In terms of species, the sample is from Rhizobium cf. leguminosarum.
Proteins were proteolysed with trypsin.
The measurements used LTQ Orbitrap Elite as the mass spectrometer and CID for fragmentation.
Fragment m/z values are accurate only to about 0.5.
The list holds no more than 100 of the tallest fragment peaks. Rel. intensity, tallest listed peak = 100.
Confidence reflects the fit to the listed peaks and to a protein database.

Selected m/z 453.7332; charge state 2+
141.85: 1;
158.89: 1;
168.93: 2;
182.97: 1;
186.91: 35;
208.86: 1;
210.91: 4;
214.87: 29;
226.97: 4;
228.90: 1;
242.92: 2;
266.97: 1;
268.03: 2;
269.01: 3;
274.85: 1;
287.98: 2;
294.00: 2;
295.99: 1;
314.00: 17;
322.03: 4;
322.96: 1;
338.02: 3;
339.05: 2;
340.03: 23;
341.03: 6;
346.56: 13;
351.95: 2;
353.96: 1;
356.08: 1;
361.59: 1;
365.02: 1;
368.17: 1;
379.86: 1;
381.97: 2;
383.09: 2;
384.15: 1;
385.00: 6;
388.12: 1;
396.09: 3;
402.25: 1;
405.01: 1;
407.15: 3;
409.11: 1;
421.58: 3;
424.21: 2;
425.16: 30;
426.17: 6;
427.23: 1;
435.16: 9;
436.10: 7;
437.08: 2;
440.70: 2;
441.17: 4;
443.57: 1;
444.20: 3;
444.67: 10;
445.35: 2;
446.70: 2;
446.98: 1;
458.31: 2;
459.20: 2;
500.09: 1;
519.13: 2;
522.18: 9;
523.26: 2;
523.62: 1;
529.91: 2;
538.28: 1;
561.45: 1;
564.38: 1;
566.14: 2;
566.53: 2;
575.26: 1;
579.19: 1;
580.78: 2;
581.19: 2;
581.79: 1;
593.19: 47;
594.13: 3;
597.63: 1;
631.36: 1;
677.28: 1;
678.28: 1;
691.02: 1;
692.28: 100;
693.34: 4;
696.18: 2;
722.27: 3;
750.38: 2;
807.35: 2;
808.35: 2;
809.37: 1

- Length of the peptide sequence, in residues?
  Its length is 8 residues.

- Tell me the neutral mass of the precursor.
  The m/z less the proton mass (1.00728), all multiplied by 2, is 905.452 Da.

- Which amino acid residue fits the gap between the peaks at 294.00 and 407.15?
  It works out to 113.15, which fits leucine or isoleucine (L/I) (residue mass 113.08).

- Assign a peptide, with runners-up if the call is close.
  {"DVVADLM[Oxidation]K": "firm, 99%"}

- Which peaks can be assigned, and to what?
  m/z 186.91: a2
m/z 214.87: b2
m/z 294.00: y2
m/z 314.00: b3
m/z 346.56: y6²⁺
m/z 385.00: b4
m/z 396.09: y7²⁺
m/z 407.15: y3
m/z 444.67: p-H2O²⁺
m/z 522.18: y4
m/z 523.26: y4 M+1
m/z 593.19: y5
m/z 594.13: y5 M+1
m/z 692.28: y6
m/z 693.34: y6 M+1

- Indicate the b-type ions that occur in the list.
  b2, b3 and b4.

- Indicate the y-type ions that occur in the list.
  y2, y3, y4, y5, y6 and y7.

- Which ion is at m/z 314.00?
  The ion b3 gives the peak at m/z 314.00; it corresponds to the first 3 residues (DVV), charge 1+.